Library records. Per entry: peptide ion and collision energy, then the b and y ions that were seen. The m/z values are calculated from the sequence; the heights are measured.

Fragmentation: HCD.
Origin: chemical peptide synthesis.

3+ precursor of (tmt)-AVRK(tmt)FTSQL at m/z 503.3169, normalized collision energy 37
132.102 999 y1
260.160 285 y2
278.692 333 b3^2+
301.207 714 b1
347.193 95 y3
400.276 571 b2
457.321 143 b4^2+
530.855 95 b5^2+
554.837 285 y7^2+
581.379 190 b6^2+
604.372 285 y8^2+
624.895 571 b7^2+
688.924 285 b8^2+
952.567 48 y6

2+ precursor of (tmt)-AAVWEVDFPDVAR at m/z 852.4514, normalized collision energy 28
175.119 150 y1
246.156 40 y2
301.207 220 b1
345.224 529 y3
372.244 290 b2
460.251 20 y4
471.313 440 b3
557.304 90 y5
657.392 120 b4
704.373 999 y6
786.435 210 b5
819.400 60 y7
885.503 90 b6
918.468 90 y8
1000.530 619 b7
1047.510 70 y9
1147.599 90 b8
1233.590 130 y10
1332.658 50 y11
1359.678 110 b10
1403.695 60 y12
1458.747 10 b11
1529.784 10 b12

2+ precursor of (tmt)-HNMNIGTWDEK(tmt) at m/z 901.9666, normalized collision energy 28
367.229 500 b1
376.276 333 y1
481.272 333 b2
505.318 999 y2
612.313 166 b3
726.355 333 b4
839.440 333 b5
964.494 500 y6
1191.621 166 y8
1298.615 500 b9
1436.704 333 y10

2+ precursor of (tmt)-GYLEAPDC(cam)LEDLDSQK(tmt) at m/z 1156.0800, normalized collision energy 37
287.192 230 b1
376.276 370 y1
450.255 500 b2
504.334 120 y2
563.339 480 b3
591.366 749 y3
692.382 999 b4
706.393 140 y4
763.419 470 b5
819.477 230 y5
934.504 180 y6
975.498 180 b7
1063.547 80 y7
1135.529 60 b8
1336.662 90 y9
1548.741 90 y11
1619.778 60 y12

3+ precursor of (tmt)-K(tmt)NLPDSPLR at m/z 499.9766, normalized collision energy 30
175.119 300 y1
294.218 80 b1^2+
342.687 30 y6^2+
351.239 190 b2^2+
385.256 30 y3
407.781 430 b3^2+
472.288 589 y4
513.821 999 b5^2+
557.337 380 b6^2+
587.315 30 y5
605.863 70 b7^2+
662.405 270 b8^2+
684.367 340 y6
701.471 10 b2
797.452 40 y7
814.555 20 b3
911.495 60 y8
1113.667 10 b6

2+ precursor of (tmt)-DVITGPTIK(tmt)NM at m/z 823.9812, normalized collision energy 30
345.197 879 b1
444.266 999 b2
466.775 20 y6^2+
495.286 10 y7^2+
545.810 20 y8^2+
557.350 889 b3
621.359 350 y3
658.397 490 b4
692.434 599 b9^2+
715.419 290 b5
734.443 100 y4
749.456 509 b10^2+
812.472 20 b6
835.491 30 y5
913.519 70 b7
932.544 240 y6
989.565 370 y7
1026.603 70 b8
1090.613 470 y8
1203.697 230 y9
1302.765 120 y10

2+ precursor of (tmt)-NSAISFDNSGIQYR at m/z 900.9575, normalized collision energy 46
175.119 669 y1
338.182 160 y2
344.213 689 b1
431.245 929 b2
466.241 80 y3
502.282 999 b3
579.325 40 y4
615.366 460 b4
636.346 70 y5
702.398 250 b5
723.378 60 y6
837.421 240 y7
849.467 30 b6
952.448 10 y8
964.494 130 b7
1078.537 40 b8
1099.517 10 y9
1165.569 10 b9
1186.549 20 y10
1222.590 10 b10

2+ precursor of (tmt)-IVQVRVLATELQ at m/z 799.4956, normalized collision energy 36
147.076 460 y1
260.160 280 y2
343.254 500 b1
442.323 190 b2
462.813 60 b6^2+
490.251 20 y4
519.355 70 b7^2+
554.874 80 b8^2+
570.381 230 b3
605.398 160 b9^2+
669.450 110 b4
669.919 999 b10^2+
726.461 350 b11^2+
825.551 30 b5
929.541 40 y8
1028.610 40 y9
1037.703 40 b7
1108.740 50 b8
1156.668 90 y10
1209.788 30 b9
1255.737 320 y11
1338.831 150 b10
1451.915 40 b11

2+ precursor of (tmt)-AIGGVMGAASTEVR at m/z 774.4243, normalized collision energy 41
175.119 669 y1
274.187 659 y2
301.207 999 b1
403.230 50 y3
414.291 270 b2
471.313 140 b3
504.278 40 y4
528.334 340 b4
591.310 50 y5
627.403 440 b5
662.347 60 y6
733.384 30 y7
758.443 140 b6
790.405 80 y8
815.465 230 b7
886.502 150 b8
921.446 80 y9
957.539 70 b9
1044.571 30 b10
1077.536 40 y11
1134.557 140 y12
1247.641 70 y13
1274.661 10 b12

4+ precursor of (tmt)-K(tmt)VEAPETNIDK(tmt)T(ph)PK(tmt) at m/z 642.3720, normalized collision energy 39
294.218 150 b1^2+
343.752 110 b2^2+
376.276 400 y1
408.273 849 b3^2+
443.792 340 b4^2+
473.328 999 y2
492.318 80 b5^2+
506.304 120 y4^2+
556.839 220 b6^2+
587.428 110 b1
607.363 170 b7^2+
620.359 50 y6^2+
638.382 40 b11^3+
664.385 320 b8^2+
686.497 50 b2
720.927 50 b9^2+
778.440 230 b10^2+
815.539 140 b3
886.576 120 b4
1327.762 40 b8

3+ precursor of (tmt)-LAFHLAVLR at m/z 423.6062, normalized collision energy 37
175.119 282 y1
288.203 50 y2
343.254 212 b1
349.713 91 b4^2+
354.729 30 y6^2+
387.271 91 y3
406.255 30 b5^2+
414.291 848 b2
441.774 10 b6^2+
458.309 535 y4
561.360 999 b3
571.393 474 y5
698.419 81 b4
708.452 50 y6
926.557 20 y8

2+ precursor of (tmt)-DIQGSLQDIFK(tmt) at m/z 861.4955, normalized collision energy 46
345.197 999 b1
376.276 200 y1
458.281 230 b2
523.344 160 y2
586.340 200 b3
636.428 80 y3
643.361 140 b4
730.393 170 b5
751.455 30 y4
843.477 30 b6
879.514 20 y5
971.536 30 b7
1086.563 110 b8
1136.651 10 y8

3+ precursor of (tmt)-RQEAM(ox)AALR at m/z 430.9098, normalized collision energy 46
175.119 999 y1
193.639 180 b1^2+
257.669 130 b2^2+
288.203 100 y2
322.190 400 b3^2+
357.708 200 b4^2+
359.240 200 y3
386.271 250 b1
430.277 430 y4
431.226 50 b5^2+
514.330 80 b2
643.372 60 b3
714.410 80 b4

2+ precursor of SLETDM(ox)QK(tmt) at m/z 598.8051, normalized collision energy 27
201.123 769 b2
330.166 400 b3
376.276 999 y1
383.702 150 y4^2+
431.214 160 b4
434.226 579 y5^2+
498.747 539 y6^2+
504.334 739 y2
555.289 90 y7^2+
651.370 490 y3
766.397 480 y4
867.444 629 y5
996.487 210 y6